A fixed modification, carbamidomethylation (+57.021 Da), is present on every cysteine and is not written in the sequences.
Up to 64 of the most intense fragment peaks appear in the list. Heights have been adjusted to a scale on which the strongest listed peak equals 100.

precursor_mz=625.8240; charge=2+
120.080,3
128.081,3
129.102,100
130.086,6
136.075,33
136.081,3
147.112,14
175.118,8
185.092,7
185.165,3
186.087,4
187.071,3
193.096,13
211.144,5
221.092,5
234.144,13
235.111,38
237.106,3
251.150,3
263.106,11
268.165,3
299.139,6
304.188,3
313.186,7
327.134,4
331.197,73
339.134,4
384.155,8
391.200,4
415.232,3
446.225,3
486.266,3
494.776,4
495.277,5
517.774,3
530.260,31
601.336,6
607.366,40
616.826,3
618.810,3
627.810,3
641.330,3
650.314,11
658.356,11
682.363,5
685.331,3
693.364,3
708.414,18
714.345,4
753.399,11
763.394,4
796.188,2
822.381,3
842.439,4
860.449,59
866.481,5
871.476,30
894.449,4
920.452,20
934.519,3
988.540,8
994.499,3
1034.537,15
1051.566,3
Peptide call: M(diox)VKPIGFDPSK
Estimated probability: 85%
Molecular formula: C56H91N13O17S
Theoretical neutral mass: 1249.6377 Da
Precursor error: -3.4 ppm
Intensity explained: 63%
Bonds covered: 9 of 10
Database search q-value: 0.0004
Peak annotations: 147.112 is y1 +K | 234.144 is y2 +S | 331.197 is y3 +P | 446.225 is y4 +D | 650.314 is y6 +GF | 763.394 is y7 +I | 860.449 is y8 +P | 988.540 is y9 +K | 494.776 is y9^2 | 263.106 is b2 +M(diox)V | 391.200 is b3 +K | 601.336 is b5 +PI | 658.356 is b6 +G | 920.452 is b8 +FD | 129.102 is y1-H2O | 130.086 is y1-NH3 | 313.186 is y3-H2O | 842.439 is y8-H2O | 486.266 is y9-NH3^2 | 641.330 is b6-NH3 | 235.111 is a2 | 185.092 is internal-PS | 211.144 is internal-PI | 268.165 is internal-PIG | 415.232 is internal-PIGF | 530.260 is internal-PIGFD | 120.080 is immonium F | 495.277 is y9^2 iso1

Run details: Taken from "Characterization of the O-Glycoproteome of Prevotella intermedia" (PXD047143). Species: Prevotella intermedia ATCC 25611 = DSM 20706. Experimental condition: strain: ATCC 25611. The protease here was trypsin. Instrument: Orbitrap Fusion Lumos.